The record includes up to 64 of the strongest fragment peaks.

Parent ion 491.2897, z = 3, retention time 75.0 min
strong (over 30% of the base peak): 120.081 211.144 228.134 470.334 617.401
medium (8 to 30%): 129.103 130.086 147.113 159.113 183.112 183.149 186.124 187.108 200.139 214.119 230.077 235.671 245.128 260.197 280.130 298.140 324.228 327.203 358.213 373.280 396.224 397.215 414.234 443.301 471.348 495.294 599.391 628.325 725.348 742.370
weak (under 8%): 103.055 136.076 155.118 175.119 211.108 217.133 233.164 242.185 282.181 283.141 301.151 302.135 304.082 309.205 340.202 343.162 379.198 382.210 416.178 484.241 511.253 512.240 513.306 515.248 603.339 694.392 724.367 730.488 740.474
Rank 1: INVSVDNIFPLIK (99%)
Formula: C69H114N16O19 | Intensity explained: 82% | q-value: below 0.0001 | Neutral mass: 1470.847 Da
Ion assignments: y1 (147.113) | y2 (260.197) | y3 (373.280) | y4 (470.334) | y4^2+ (235.671) | y5 (617.401) | y5^2+ (309.205) | y6 (730.488) | b2 (228.134) | b3 (327.203) | b4 (414.234) | b5 (513.306) | b6 (628.325) | b7 (742.370) | y1-H2O (129.103) | y1-NH3 (130.086) | y2-H2O (242.185) | b2-NH3 (211.108) | b4-H2O (396.224) | b5-H2O (495.294) | b7-H2O (724.367) | b7-NH3 (725.348) | a2 (200.139) | VS-CO internal (159.113) | PL-CO internal (183.149) | NV-CO internal (186.124) | VS internal (187.108) | PL internal (211.144) | NV internal (214.119) | FP-CO internal (217.133) | DN internal (230.077) | FP internal (245.128) | NVS-H2O internal (283.141) | NVS internal (301.151) | SVD internal (302.135) | PLI internal (324.228) | DNI internal (343.162) | IFP internal (358.213) | SVDN internal (416.178) | immonium F (120.081)

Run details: The sample was taken from Maribacter sp. MAR_2009_72. Sample conditions: strain: MAR_2009_72 (DSM 29384); material: cells; medium: HaHa_100V with 0.3 g/L casamino acids; treatment: galactose; dose: 2 g/L; time: harvest at OD600 0.25. The protease here was trypsin. Which instrument and fragmentation? Q Exactive HF and HCD.